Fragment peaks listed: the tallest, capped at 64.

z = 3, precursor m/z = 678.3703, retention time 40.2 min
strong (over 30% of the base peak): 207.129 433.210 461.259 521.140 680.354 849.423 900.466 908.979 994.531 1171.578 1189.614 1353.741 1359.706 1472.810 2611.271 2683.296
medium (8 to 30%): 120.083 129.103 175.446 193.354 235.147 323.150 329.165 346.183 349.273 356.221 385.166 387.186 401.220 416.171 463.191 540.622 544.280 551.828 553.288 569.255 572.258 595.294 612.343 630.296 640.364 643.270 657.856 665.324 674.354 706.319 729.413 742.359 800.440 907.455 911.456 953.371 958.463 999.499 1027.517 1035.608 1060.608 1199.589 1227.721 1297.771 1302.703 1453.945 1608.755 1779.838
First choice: FAEDVGSNKGAIIGLMVGGVV
Confidence in the match: 90%
Modified residues: none
Chemical formula: C90H149N23O28S
Calculated monoisotopic mass: 2032.0663 Da
Error: +11.2 ppm
Backbone bonds with an ion: 7 of 20
From protein: Amyloid-beta precursor protein (APP, P05067)
Location: 691-711
Neutral mass: 2032.089 Da
Order taken from the database: F1-D4, V5-S7, N8-I12, M16-G19
Interpreted peaks: 120.083: imm. F | 463.191: b4 | 595.294: b12(2+) | 680.354: b14(2+) | 706.319: b7 | 900.466: b19-NH3(2+) | 908.979: b19(2+) | 1171.578: b12-H2O | 1189.614: b12 | 1302.703: b13 | 1359.706: b14 | 1472.810: b15

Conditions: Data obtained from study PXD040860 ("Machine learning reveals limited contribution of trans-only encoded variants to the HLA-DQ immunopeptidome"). Taxon: Homo sapiens. Sample details: run type: fraction series; strain: IHW09013; material: HLA-homozygous B lymphoblastoid cells; medium: RPMI with 15% fetal bovine serum and sodium pyruvate; extract: HLA-DQ-bound peptides (SPVL3 antibody affinity eluate); fraction: RP-HPLC fraction 28. Take into account that no protease digestion was applied to these peptides. Instrument | TripleTOF 5600.